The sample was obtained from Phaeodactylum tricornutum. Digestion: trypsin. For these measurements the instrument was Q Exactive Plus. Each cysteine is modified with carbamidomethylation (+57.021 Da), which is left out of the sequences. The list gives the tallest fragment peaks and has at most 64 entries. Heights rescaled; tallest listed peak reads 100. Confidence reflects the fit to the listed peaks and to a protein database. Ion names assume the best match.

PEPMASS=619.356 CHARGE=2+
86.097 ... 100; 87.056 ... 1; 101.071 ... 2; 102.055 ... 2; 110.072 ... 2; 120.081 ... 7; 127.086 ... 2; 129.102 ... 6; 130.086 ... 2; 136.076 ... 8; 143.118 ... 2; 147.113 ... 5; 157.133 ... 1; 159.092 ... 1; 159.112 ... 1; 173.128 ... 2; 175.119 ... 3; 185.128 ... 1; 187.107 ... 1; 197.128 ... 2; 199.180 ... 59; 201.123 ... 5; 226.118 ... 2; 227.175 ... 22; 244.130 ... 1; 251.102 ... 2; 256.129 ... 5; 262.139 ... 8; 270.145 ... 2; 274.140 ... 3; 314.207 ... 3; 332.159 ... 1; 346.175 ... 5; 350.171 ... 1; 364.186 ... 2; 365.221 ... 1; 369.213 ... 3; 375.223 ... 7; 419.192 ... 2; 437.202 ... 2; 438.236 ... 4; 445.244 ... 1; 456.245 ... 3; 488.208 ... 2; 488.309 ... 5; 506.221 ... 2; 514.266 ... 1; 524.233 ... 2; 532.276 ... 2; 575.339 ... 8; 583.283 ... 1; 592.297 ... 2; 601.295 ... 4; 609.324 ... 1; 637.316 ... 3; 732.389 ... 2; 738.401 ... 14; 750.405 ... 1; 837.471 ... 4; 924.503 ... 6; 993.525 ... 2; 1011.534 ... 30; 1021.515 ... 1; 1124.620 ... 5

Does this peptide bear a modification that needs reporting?
No modification to report.

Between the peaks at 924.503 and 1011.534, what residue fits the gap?
Subtraction gives 87.031, which matches the residue mass of serine (S) (87.032).

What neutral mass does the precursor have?
1236.697 Da, which is the difference m/z − 1.00728 multiplied by 2.

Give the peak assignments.
147.113 = y1, 262.139 = y2, 375.223 = y3, 488.309 = y4, 575.339 = y5, 738.401 = y6, 837.471 = y7, 924.503 = y8, 1011.534 = y9, 1124.620 = y10, 227.175 = b2, 314.207 = b3, 750.405 = b7, 129.102 = y1-H2O, 130.086 = y1-NH3, 244.130 = y2-H2O, 993.525 = y9-H2O, 732.389 = b7-H2O, 199.180 = a2, 159.112 = SV-CO internal, 173.128 = LS-CO internal, 187.107 = SV internal, 201.123 = LS internal, 251.102 = YS internal, 256.129 = SSV-H2O internal, 274.140 = SSV internal, 332.159 = SVY-H2O internal, 346.175 = YSL-H2O internal, 350.171 = SVY internal, 364.186 = YSL internal, 437.202 = SSVY internal, 86.097 = L/I immonium, 136.076 = Y immonium

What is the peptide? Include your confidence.
ILSSVYSLIDK (confident)

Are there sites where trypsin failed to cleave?
None present.